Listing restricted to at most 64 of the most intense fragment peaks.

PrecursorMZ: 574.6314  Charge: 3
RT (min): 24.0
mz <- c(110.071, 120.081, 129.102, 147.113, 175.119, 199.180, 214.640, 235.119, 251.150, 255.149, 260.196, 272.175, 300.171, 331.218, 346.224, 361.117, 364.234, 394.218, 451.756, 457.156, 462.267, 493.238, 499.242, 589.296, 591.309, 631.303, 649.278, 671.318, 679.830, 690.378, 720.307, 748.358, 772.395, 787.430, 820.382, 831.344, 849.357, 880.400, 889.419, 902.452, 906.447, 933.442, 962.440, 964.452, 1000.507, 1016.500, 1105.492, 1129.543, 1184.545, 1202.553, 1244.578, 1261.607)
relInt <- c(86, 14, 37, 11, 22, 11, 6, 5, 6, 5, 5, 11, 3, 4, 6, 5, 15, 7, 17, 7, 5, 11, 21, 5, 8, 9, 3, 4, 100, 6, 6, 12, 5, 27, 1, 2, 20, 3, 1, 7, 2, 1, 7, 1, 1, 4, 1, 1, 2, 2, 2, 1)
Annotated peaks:
- 110.071: imm. H
- 175.119: y1
- 199.180: a2
- 235.119: int. HP
- 251.150: int. IH
- 331.218: y2
- 346.224: b3-H2O
- 364.234: b3
- 451.756: y7++
- 457.156: int. PDED
- 499.242: y12+++
- 631.303: y10++
- 671.318: y11-NH3++
- 679.830: y11++
- 748.358: y12++
- 772.395: y6-NH3
- 820.382: b7
- 1000.507: y8-NH3
- 1129.543: y9-NH3
- 1244.578: y10-NH3
- 1261.607: y10
Peptide: LIHPDEDISLEERR
Confidence in the match: 99%
Modified residues: none
Intensity explained: 59%
Cleavages seen: 6 of 13
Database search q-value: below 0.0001
Protein: BUB3-interacting and GLEBS motif-containing protein ZNF207 (ZNF207, O43670)
Neutral mass: 1720.872 Da
Residues whose order the peaks leave open: D5-D7, I8-E12

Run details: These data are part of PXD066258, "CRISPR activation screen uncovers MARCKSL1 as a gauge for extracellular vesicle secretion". Taxon: Homo sapiens. Protein digestion was performed with trypsin. Tandem mass spectra were obtained by HCD.